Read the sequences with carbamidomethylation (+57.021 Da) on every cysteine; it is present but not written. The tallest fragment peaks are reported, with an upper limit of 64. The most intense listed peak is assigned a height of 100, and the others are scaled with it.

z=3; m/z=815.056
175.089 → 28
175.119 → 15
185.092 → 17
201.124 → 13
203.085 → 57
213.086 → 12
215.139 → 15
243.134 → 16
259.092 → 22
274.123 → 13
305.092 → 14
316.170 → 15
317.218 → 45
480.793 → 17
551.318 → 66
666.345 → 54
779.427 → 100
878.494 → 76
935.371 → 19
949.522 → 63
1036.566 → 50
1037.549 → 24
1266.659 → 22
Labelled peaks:
m/z 317.218: y3
m/z 551.318: y5
m/z 666.345: y6
m/z 779.427: y7
m/z 878.494: y8
m/z 949.522: y9
m/z 1036.566: y10
m/z 1266.659: y12
m/z 203.085: b2
m/z 316.170: b3
m/z 935.371: b9
m/z 175.089: a2
m/z 185.092: internal-SP
m/z 215.139: internal-LE-CO
m/z 243.134: internal-LE
m/z 259.092: internal-EE
m/z 274.123: internal-IC
m/z 305.092: internal-CGS
Sequence: AMICGSPSMLEETSAVLDSFGLK (very strong, 99%)
Modifications: only the fixed ones
Monoisotopic mass: 2442.1481 Da
Matched intensity: 90%
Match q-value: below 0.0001
Taxon: Pseudomonas aeruginosa
Precursor neutral mass: 2442.146 Da

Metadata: The sample was obtained from Pseudomonas aeruginosa PAO1. For digestion, trypsin was used. The data come from Q Exactive.